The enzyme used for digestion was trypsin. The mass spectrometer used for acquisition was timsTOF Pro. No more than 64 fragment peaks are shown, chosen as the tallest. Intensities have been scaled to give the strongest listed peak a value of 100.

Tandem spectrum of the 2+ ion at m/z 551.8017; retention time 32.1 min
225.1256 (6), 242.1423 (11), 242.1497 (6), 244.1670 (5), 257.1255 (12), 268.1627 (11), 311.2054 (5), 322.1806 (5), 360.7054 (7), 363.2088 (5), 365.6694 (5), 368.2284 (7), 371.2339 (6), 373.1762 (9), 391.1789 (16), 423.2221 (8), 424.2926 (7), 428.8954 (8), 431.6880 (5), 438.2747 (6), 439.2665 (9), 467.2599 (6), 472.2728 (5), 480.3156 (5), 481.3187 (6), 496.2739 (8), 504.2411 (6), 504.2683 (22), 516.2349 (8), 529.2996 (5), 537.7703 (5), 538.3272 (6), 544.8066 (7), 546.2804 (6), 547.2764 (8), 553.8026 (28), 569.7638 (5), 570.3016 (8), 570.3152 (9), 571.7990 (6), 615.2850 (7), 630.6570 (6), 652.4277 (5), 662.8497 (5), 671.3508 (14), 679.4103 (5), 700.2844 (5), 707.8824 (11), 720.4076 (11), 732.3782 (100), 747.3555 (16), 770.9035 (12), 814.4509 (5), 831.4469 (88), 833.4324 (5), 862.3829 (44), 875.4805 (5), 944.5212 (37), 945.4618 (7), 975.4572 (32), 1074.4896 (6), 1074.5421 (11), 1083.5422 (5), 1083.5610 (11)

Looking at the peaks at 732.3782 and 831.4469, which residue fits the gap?
Observed difference: 99.0687. Matching residue: valine (V). Residue mass: 99.0684.

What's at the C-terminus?
K, lysine.

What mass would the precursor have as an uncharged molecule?
The neutral mass is 1101.589 Da, from (m/z − 1.00728) × 2.

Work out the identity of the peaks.
391.18 (y3 +EDK), 504.27 (y4 +L), 732.38 (y6 +VE), 831.45 (y7 +V), 944.52 (y8 +I), 371.23 (b4), 373.18 (y3-H2O), 244.17 (a3)

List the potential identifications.
#1 GTIVVELEDK (near certain)
Apparently also in the isolation window: IGAAGPIVIDNSSHFR, 3+, precursor 551.96. Ions: 242.15 (b3), 467.26 (b6), 546.28 (y4), 679.41 (b8), 747.36 (y6), 862.38 (y7)